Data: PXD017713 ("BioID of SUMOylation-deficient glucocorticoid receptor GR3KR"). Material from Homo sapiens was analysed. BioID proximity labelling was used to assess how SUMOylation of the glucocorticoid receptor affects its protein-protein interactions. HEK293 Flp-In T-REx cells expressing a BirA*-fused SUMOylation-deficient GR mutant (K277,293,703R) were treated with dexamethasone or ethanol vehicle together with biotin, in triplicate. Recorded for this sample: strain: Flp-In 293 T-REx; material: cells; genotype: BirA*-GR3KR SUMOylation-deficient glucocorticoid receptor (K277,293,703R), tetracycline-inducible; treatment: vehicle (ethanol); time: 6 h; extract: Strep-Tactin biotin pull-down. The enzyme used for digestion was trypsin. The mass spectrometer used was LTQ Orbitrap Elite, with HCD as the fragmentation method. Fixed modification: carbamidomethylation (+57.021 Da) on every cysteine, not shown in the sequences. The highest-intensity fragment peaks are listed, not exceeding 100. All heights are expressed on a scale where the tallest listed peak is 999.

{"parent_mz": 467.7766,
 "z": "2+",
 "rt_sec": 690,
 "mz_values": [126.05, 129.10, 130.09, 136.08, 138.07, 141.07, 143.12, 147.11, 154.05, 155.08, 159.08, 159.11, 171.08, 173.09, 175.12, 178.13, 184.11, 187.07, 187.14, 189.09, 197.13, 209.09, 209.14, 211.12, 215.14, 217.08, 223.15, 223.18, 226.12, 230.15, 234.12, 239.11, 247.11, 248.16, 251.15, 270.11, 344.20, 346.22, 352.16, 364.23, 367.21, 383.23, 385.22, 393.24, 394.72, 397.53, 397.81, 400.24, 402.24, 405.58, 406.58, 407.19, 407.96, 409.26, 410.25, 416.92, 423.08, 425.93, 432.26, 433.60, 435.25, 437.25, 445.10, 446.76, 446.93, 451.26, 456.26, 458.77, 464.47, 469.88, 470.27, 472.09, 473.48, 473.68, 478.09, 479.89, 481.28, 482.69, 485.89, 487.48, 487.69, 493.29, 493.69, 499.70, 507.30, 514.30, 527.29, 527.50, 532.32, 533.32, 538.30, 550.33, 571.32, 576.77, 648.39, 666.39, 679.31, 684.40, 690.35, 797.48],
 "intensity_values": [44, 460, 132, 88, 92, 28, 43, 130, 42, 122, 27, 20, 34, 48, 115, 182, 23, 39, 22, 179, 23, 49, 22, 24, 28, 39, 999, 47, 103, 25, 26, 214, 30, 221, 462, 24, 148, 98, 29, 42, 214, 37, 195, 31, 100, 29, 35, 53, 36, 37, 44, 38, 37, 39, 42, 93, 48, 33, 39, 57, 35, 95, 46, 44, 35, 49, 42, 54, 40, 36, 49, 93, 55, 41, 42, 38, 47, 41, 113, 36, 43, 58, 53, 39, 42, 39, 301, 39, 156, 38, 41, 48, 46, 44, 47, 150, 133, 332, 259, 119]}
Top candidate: HILSVHTK
P(correct): 0.50
Lower-ranked matches: HIISVHTK (prob. 0.50)
I/L variants: identical fragment masses.
Precursor neutral mass: 933.539 Da
Ion assignments, assuming the first:
147.11: y1
248.16: y2
385.22: y3
571.32: y5
684.40: y6
797.48: y7
251.15: b2
364.23: b3
451.26: b4
550.33: b5
344.20: b6++
394.72: b7++
129.10: y1-H2O
130.09: y1-NH3
230.15: y2-H2O
367.21: y3-H2O
666.39: y6-H2O
346.22: b3-H2O
532.32: b5-H2O
223.15: a2
458.77: precursor-H2O++
211.12: int HT-CO
239.11: int HT
437.25: int LSVH